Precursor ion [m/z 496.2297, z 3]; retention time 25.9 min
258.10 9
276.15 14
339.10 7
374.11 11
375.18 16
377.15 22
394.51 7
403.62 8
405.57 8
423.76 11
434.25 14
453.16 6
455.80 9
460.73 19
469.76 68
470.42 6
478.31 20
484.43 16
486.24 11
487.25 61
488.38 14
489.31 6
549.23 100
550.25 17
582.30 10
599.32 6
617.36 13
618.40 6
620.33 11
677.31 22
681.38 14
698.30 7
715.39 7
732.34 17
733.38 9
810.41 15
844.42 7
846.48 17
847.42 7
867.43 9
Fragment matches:
* 377.15 = y3
* 549.23 = y5
* 620.33 = y6
* 677.31 = y7
* 339.10 = y7²⁺
* 403.62 = y8²⁺
* 582.30 = b5
* 681.38 = b6
* 810.41 = b7
* 405.57 = b7²⁺
* 867.43 = b8
* 434.25 = b8²⁺
* 469.76 = b9²⁺
* 599.32 = b12²⁺
* 460.73 = b9-H2O²⁺
* 550.25 = y5+i
ID: EHTTIVEGAGDSDR [near certain, 99%]
PTMs: none; Chemical formula: C59H95N19O26; Calculated mass: 1485.6696 Da; Matched intensity: 53%; Backbone bonds with an ion: 7 of 13; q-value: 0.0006; From protein: Chaperonin GroEL (groEL, A0A7V9ZA54); Precursor neutral mass: 1485.667 Da; Stretches of unproven order: E1-I5, G10-D11, D13-R14

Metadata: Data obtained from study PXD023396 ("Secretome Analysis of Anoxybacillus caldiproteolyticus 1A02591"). The biological source of the sample is Thermaerobacillus caldiproteolyticus. Recorded for this sample: strain: 1A02591; material: culture supernatant (secretome); medium: casein medium (0.3% casein, 0.2% yeast extract, artificial seawater, pH 7.5); time: 12 h growth at 55°C; extract: TCA/acetone precipitated proteins, trypsin digest; genome: JAEILW000000000. The protease here was trypsin. Instrument: LTQ Orbitrap Elite (fragmentation by CID). The fragment scans are low resolution (about ±0.5 m/z).